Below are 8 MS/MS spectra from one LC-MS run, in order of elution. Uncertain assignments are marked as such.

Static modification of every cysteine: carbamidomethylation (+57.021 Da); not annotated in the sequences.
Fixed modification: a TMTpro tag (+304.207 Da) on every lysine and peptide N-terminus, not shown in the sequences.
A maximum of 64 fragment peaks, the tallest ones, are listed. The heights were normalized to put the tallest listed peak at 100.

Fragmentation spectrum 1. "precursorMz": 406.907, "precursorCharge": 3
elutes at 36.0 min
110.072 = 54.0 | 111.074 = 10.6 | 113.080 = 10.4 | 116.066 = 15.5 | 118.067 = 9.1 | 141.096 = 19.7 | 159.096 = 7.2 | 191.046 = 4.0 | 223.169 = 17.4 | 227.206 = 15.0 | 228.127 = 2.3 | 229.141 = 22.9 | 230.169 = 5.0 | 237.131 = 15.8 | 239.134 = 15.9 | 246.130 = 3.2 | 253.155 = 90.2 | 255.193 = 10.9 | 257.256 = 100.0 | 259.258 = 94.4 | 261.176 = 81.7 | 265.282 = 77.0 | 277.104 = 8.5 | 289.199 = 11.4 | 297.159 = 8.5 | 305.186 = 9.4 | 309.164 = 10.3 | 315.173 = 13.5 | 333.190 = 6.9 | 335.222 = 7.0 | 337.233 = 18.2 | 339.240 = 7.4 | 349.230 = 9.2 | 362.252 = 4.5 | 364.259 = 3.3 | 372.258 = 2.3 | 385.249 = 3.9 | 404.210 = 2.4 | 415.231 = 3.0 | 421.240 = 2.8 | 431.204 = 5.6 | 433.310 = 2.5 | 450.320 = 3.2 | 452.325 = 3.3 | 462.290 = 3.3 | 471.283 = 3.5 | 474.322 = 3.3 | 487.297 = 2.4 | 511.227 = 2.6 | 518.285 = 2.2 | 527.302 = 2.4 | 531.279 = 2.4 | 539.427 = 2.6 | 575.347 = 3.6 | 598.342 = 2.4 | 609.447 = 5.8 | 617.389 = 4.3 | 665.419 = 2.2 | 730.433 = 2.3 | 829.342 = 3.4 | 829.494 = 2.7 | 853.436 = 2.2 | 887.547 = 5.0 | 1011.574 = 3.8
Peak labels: nothing assigned
Likeliest peptide: no confident match
Neutral mass: 1217.699 Da

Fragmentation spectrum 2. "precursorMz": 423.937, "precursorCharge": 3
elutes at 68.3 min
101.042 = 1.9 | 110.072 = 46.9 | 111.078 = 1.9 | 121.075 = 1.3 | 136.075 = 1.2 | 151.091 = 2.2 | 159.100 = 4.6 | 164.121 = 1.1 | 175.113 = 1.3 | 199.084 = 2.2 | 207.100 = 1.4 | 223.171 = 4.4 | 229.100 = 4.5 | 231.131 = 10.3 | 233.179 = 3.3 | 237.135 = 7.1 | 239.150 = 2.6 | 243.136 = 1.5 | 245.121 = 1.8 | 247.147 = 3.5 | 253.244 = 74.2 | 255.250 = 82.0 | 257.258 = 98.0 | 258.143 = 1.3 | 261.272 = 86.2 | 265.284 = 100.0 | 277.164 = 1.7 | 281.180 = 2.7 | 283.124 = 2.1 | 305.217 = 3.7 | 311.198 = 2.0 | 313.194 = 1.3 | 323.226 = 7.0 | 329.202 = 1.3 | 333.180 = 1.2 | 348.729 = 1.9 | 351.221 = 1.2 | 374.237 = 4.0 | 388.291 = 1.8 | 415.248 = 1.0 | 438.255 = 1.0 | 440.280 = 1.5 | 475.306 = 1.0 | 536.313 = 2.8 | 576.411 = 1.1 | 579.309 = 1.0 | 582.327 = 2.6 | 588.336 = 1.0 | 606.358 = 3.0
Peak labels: nothing assigned
Likeliest peptide: no peptide assigned
Neutral mass: 1268.789 Da

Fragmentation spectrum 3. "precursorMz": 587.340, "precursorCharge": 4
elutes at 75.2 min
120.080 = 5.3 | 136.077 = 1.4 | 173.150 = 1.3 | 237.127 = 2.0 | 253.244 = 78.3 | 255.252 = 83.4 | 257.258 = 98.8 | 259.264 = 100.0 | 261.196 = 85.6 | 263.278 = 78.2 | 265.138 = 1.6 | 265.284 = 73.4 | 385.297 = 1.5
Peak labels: nothing assigned
Likeliest peptide: none found
Neutral mass: 2345.331 Da

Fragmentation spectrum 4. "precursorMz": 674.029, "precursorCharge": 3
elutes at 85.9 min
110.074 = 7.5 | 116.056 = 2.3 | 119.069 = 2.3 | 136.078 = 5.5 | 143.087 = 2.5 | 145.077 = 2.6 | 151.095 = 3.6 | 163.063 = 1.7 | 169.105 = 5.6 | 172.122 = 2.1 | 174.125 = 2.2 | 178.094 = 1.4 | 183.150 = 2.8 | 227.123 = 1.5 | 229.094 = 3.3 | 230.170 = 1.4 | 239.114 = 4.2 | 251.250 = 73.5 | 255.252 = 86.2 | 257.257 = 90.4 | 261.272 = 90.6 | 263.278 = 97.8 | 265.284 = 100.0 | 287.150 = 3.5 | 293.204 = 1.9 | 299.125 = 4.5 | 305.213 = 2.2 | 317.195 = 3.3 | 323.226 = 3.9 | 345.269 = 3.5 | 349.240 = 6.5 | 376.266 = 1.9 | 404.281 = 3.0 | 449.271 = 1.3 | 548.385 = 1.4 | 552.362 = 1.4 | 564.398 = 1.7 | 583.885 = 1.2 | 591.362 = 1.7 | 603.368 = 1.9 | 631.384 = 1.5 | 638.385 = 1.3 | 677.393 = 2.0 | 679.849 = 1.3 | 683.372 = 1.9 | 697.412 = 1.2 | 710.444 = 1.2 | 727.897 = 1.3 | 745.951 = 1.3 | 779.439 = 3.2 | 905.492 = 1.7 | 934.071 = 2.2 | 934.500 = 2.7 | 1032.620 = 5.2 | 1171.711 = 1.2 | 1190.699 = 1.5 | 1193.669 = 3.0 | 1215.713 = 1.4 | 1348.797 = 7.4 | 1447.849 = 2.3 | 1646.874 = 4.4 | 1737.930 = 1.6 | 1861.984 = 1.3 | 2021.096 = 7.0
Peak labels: nothing assigned
Likeliest peptide: unidentified
Neutral mass: 2019.065 Da

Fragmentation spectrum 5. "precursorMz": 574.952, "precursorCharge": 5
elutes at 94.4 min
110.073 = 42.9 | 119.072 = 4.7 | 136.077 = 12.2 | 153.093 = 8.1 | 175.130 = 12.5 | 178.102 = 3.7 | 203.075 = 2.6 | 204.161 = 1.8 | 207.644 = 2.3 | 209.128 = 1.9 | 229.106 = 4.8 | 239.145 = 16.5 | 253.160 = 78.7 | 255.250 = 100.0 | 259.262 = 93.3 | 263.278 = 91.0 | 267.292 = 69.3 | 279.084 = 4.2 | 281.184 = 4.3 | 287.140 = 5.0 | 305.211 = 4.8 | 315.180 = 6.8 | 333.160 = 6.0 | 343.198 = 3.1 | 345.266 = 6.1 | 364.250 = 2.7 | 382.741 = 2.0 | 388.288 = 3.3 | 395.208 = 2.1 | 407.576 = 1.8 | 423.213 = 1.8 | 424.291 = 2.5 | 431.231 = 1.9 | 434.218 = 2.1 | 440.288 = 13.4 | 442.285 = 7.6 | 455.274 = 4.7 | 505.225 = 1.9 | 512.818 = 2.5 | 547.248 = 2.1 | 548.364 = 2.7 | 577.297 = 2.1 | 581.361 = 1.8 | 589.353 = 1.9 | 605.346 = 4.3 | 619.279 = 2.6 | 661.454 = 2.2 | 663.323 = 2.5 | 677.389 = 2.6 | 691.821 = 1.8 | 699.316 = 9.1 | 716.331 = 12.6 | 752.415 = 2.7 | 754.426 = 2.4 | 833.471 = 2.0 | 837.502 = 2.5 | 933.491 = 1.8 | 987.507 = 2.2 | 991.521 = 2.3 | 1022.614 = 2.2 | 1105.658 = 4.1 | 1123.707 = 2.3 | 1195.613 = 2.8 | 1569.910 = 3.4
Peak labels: nothing assigned
Likeliest peptide: unassigned
Neutral mass: 2869.724 Da

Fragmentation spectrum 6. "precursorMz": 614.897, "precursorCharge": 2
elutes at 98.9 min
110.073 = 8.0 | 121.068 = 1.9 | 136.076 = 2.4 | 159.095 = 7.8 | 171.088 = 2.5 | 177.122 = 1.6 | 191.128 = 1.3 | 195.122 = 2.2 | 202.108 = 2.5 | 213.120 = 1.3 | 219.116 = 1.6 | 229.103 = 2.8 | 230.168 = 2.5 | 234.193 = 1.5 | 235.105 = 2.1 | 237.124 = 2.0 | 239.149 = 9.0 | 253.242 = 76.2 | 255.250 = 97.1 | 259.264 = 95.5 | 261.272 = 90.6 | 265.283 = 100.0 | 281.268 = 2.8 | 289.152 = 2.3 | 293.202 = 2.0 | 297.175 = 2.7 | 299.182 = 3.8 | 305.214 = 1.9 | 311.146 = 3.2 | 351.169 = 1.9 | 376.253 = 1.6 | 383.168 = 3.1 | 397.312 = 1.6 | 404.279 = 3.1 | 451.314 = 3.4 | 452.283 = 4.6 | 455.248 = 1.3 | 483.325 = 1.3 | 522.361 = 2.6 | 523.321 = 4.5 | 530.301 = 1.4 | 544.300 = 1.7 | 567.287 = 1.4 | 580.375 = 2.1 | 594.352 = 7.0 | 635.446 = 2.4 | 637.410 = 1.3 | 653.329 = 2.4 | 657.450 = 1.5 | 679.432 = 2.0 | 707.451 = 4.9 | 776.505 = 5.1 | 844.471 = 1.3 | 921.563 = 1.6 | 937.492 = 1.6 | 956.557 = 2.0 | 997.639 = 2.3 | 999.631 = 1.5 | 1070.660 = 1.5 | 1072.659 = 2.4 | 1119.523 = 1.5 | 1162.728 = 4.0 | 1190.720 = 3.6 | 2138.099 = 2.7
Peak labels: nothing assigned
Likeliest peptide: no peptide assigned
Neutral mass: 1227.779 Da

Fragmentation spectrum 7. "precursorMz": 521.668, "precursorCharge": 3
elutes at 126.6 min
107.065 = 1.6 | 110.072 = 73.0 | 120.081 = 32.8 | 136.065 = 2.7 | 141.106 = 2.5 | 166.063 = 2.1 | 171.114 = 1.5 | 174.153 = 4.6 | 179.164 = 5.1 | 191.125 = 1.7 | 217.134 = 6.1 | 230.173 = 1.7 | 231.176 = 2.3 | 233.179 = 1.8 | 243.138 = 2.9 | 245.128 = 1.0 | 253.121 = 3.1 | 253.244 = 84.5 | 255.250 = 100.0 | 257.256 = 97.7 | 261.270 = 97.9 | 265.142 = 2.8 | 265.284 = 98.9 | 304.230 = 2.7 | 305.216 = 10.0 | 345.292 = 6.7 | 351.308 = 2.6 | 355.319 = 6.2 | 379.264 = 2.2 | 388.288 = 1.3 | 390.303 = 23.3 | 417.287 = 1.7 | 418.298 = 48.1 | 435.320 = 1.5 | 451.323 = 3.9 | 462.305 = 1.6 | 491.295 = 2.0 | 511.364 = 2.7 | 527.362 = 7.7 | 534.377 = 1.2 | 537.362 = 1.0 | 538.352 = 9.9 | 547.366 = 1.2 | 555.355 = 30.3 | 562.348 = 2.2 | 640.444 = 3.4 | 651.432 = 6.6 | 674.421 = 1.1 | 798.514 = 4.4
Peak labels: 451.323 = y1, 538.352 = y2, 651.432 = y3, 798.514 = y4, 418.298 = b1, 555.355 = b2, 390.303 = a1, 527.362 = a2, 640.444 = a3, 110.072 = imm(H), 120.081 = imm(F), 305.216 = cleaved tag
Likeliest peptide: IHIPFISK (likely)
Neutral mass: 1561.982 Da

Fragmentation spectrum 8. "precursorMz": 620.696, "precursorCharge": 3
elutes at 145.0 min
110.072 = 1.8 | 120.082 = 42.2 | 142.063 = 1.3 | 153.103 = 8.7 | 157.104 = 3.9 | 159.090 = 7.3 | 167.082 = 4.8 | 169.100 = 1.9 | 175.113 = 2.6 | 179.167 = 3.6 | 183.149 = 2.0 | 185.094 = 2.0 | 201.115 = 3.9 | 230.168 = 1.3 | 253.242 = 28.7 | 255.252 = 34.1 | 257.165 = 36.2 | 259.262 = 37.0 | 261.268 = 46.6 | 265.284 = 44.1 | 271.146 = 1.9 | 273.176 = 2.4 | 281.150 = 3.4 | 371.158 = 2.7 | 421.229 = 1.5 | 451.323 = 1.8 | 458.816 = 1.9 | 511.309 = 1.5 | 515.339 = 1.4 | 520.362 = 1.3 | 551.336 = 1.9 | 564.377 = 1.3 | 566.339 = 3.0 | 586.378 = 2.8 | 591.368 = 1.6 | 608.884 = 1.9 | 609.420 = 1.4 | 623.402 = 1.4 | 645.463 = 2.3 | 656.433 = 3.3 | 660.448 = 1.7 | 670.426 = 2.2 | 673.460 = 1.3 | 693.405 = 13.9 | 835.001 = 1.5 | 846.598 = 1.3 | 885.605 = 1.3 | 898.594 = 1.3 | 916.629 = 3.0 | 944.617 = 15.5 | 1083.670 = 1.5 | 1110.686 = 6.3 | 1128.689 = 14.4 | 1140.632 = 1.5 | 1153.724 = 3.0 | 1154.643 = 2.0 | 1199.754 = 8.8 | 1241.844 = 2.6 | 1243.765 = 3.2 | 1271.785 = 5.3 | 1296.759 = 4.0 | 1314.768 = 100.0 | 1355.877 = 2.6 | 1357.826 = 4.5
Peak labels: nothing assigned
Likeliest peptide: no reliable match
Neutral mass: 1859.066 Da

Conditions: Taxonomy: Cricetulus griseus. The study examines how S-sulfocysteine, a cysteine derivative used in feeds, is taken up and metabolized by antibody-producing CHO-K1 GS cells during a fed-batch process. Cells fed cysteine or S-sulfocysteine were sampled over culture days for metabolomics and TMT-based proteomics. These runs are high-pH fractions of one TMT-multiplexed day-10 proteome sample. The sample: run type: fraction series; strain: CHO-K1 GS; material: cells; extract: tryptic peptides, high pH reversed-phase fraction; fraction: fraction 4. The digestion used trypsin. The instrument used was timsTOF Pro.